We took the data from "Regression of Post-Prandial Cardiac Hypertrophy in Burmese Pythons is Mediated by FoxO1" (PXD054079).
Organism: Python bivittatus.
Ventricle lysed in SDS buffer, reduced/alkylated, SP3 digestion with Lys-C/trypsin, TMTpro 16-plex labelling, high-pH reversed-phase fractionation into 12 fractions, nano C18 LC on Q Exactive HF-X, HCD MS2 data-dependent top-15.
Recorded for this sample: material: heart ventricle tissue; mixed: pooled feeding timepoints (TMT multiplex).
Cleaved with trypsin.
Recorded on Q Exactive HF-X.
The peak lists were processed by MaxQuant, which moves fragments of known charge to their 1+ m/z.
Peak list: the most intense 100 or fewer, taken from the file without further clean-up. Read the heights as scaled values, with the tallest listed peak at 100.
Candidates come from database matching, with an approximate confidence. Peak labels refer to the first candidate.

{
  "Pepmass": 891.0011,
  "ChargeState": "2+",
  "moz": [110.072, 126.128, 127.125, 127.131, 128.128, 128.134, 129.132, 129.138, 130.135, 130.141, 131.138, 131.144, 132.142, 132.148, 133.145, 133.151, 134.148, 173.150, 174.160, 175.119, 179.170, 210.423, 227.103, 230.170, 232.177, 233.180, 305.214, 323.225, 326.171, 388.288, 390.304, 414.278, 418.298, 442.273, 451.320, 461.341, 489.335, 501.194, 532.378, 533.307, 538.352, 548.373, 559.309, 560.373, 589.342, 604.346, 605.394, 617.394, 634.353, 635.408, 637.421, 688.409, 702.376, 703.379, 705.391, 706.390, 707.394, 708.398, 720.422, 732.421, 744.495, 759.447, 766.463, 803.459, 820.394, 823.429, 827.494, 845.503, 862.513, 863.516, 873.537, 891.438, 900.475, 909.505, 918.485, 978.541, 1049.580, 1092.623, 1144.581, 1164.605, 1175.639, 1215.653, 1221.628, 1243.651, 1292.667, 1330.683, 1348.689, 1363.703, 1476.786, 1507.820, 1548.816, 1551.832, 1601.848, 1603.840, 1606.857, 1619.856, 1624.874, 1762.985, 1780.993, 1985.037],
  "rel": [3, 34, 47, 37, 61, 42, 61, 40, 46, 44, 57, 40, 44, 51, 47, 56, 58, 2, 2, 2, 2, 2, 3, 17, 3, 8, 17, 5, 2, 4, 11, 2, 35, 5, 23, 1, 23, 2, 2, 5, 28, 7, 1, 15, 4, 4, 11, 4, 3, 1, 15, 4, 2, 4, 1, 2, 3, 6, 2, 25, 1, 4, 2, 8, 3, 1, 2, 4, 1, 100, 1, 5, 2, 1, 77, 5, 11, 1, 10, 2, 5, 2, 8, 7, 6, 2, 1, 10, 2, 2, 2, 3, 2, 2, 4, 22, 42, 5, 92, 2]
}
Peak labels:
| m/z | ion |
|---|---|
| 863.52 | y5 |
| 1780.99 | parent |
| 918.49 | b7 |
| 128.13 | reporter |
| 129.13 | reporter |
| 134.15 | reporter |
| 131.14 | reporter |
| 133.15 | reporter |
| 132.15 | reporter |
| 127.13 | reporter |
| 133.15 | reporter |
| 130.14 | reporter |
| 132.14 | reporter |
| 130.14 | reporter |
| 128.13 | reporter |
| 131.14 | reporter |
| 129.14 | reporter |
| 127.13 | reporter |
| 418.30 | b1 |
| 126.13 | reporter |
| 538.35 | y2 |
| 732.42 | b5 |
| 489.34 | b2 |
| 451.32 | y1 |
| 305.21 | cleaved tag |
| 637.42 | y3 |
| 560.37 | b3 |
| 1049.58 | y7 |
| 390.30 | a1 |
| 1363.70 | y11 |
| 1144.58 | b9 |
| 803.46 | b6 |
| 1221.63 | y9 |
| 1243.65 | b10 |
| 1292.67 | y10 |
| 978.54 | y6 |
| 617.39 | b4 |
| 845.50 | y5-H2O |
| 227.10 | int(PE) |
| 1330.68 | b11 |
| 1164.61 | y8 |
| 766.46 | y4 |
| 532.38 | a3 |
| 900.48 | b7-H2O |
| 1215.65 | a10 |
| 326.17 | int(PEV) |
| 461.34 | a2 |
Peptide candidates: {"[+304.2071]-LAAGDADPEVSK[+304.2071]": "99%"}
Formula: C65[13C]14H131N15[15N]4O26; Calculated mass: 1779.9864 Da; Backbone bonds with an ion: 11 of 11; Protein's organism: Python bivittatus; Stretches of unproven order: none